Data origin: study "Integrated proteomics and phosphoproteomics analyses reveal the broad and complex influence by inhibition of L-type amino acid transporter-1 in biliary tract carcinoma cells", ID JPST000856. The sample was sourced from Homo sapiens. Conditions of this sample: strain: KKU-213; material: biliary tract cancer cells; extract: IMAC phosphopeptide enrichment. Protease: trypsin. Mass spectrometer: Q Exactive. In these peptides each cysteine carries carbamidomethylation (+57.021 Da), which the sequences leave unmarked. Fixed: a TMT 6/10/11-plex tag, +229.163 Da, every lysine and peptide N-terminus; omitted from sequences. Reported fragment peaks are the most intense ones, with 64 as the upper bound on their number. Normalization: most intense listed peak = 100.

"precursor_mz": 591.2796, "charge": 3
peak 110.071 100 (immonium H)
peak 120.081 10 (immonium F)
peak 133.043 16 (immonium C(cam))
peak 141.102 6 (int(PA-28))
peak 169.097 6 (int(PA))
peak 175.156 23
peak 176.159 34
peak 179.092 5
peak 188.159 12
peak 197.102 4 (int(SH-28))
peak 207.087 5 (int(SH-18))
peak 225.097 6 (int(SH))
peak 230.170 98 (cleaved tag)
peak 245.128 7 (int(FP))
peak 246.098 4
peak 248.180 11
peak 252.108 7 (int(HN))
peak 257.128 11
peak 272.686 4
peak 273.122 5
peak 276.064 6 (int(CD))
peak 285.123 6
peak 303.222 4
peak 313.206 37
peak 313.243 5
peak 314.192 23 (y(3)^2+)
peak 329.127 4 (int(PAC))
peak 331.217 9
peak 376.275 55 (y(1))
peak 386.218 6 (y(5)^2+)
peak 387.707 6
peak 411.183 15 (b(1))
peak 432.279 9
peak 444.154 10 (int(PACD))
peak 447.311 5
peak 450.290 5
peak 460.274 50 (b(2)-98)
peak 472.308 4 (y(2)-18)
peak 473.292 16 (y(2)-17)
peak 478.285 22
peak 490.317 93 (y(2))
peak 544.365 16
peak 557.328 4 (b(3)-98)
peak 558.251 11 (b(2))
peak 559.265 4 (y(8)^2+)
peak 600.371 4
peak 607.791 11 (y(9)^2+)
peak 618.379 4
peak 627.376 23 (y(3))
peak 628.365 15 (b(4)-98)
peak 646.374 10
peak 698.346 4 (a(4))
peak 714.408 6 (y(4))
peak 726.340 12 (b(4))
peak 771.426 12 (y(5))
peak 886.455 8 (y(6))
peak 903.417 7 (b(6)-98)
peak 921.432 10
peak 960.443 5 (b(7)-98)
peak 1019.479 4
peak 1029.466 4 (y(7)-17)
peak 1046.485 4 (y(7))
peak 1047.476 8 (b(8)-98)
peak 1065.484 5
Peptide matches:
1. T(+79.97)FPACDGSHNK (99%)
Chemical formula: C67[13C]8H117N18[15N]2O25PS
Error: +0.2 ppm
Share of listed intensity explained: 72%
Backbone bonds with an ion: 10 of 10
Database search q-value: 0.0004
Stretches of unproven order: none